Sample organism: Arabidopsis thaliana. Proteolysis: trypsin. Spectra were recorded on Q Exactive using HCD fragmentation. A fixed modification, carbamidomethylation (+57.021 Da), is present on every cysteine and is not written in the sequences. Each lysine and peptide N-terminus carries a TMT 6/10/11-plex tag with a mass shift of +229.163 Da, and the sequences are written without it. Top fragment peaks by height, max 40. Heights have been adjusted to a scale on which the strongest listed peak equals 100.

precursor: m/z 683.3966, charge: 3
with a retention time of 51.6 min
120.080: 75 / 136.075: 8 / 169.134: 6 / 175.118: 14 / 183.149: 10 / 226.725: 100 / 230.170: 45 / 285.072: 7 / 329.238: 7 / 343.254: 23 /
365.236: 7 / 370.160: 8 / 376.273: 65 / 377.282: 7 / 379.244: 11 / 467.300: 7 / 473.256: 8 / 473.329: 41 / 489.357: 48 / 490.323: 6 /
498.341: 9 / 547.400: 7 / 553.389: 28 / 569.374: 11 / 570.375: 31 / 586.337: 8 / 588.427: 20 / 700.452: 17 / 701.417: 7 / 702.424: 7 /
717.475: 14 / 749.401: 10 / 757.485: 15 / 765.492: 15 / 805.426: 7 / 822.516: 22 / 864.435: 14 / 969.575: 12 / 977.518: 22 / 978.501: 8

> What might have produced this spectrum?
DQIYDIFQLLPPK (0.99)

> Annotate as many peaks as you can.
* 120.080 = immonium F
* 376.273 = y1
* 230.170 = whole tag
* 473.329 = y2
* 570.375 = y3
* 977.518 = b6
* 864.435 = b5
* 749.401 = b4
* 586.337 = b3
* 473.256 = b2
* 136.075 = immonium Y
* 377.282 = y1 13C

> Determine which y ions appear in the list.
y1, y2 and y3.

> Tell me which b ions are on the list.
b2, b3, b4, b5 and b6.

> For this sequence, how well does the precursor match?
Calculation gives m/z 683.3993, hence an error of -3.9 ppm.

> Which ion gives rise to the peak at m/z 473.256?
mz=473.256; ion=b2; description=the first 2 residues (DQ), charge 1+